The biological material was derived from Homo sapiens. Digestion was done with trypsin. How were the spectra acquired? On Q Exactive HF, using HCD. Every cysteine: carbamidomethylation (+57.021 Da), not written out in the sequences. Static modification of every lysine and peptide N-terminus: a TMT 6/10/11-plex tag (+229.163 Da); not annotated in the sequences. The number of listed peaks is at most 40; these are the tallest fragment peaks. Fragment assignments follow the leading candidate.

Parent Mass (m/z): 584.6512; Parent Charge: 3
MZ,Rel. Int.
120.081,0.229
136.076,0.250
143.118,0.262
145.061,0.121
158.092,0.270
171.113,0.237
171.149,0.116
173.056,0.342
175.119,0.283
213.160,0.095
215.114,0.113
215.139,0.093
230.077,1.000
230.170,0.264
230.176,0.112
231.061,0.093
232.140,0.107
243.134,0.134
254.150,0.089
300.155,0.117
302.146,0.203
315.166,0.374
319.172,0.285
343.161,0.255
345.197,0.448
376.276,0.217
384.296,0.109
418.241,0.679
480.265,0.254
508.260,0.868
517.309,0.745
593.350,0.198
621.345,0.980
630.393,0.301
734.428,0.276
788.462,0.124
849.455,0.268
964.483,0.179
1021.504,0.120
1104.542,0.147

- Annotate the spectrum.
  136.08 imm(Y) | 145.06 int. SG | 158.09 y1-NH3 | 173.06 int. DG | 175.12 y1 | 213.16 int. LV | 215.11 y2-NH3 | 215.14 int. TL | 230.17 whole tag | 231.06 int. DD | 232.14 y2 | 302.15 y3-NH3 | 319.17 y3 | 345.20 b1 | 418.24 y4 | 480.27 a2 | 508.26 b2 | 517.31 y5 | 593.35 a3 | 621.35 b3 | 630.39 y6 | 734.43 b4 | 788.46 y8 | 849.46 b5 | 964.48 b6 | 1021.50 b7 | 1104.54 b8-H2O

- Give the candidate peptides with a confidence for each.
  * DYLLDDGTLVVSGR (prob. 0.99)

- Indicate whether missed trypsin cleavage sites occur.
  No.

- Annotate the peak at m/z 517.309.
  The identity of the m/z 517.309 peak is y5: the last 5 residues (VVSGR), charge 1+.

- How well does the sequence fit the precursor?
  The m/z should be 584.6507 in theory, so the error is +0.8 ppm.

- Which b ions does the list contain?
  b1, b2, b3, b4, b5, b6 and b7.